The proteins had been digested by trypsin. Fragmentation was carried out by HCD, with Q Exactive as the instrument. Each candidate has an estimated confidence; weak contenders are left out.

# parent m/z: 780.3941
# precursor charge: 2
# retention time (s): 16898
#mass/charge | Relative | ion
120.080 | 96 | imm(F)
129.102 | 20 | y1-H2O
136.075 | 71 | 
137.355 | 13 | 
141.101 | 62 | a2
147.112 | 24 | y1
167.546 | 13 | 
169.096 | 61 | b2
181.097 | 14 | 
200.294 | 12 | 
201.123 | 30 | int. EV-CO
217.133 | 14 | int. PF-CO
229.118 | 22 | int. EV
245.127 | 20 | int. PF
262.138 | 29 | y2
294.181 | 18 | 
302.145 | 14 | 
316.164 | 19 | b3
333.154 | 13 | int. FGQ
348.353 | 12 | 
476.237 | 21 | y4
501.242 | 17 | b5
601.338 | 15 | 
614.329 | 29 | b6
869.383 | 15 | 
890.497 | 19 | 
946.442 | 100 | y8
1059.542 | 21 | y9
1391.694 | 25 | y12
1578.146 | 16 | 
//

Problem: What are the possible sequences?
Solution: APFGQLPMLEVDDK (almost certain, 99%)

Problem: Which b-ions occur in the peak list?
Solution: b2, b3, b5 and b6.

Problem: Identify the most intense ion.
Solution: The peak at m/z 946.442 is the ion y8, which here means the last 8 residues (PMLEVDDK), charge 1+.

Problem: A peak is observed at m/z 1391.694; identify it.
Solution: Ion y12 is the peak at m/z 1391.694: the last 12 residues (FGQLPMLEVDDK), charge 1+.

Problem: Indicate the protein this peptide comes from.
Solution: Uncharacterized protein (TRIADDRAFT_34448, B3SEC6, Trichoplax adhaerens), residues 48 to 61; the same sequence is also encoded elsewhere (other genes: 2).